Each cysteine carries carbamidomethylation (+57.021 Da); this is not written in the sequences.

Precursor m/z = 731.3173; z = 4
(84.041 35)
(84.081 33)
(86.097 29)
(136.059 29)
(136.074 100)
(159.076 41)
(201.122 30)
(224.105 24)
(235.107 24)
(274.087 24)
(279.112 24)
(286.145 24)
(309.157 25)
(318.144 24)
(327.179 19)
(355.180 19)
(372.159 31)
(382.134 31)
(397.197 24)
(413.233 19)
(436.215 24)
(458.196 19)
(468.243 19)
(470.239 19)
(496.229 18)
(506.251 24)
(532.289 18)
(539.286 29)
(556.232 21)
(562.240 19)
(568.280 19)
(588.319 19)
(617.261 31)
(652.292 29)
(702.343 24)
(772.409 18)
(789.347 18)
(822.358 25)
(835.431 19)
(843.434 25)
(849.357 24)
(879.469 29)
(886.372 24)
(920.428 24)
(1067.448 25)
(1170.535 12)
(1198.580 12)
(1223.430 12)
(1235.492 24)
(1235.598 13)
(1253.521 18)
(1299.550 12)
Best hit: DAYSFHTSQESLQETYDAM[Oxidation]YAAYSK (90%)
Theoretical neutral mass: 2921.2338 Da | Mass error: +2.2 ppm | Bond coverage: 7 of 24 | Protein match: Proline--tRNA ligase (proS, Q8X8W2) | Position in protein: 159-183 | Species: Escherichia coli | Measured neutral mass: 2921.240 Da
Annotation: 136.074 immonium Y; 159.076 a2+; 84.081 immonium K-NH3; 86.097 immonium L/I; 539.286 y5+; 822.358 b7+; 702.343 y6+; 920.428 y8+; 1235.492 b11-H2O+; 468.243 y4+; 1253.521 b11+; 1299.550 y11+

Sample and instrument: organism=Escherichia coli. The proteins had been digested by trypsin. Which instrument? TripleTOF 5600.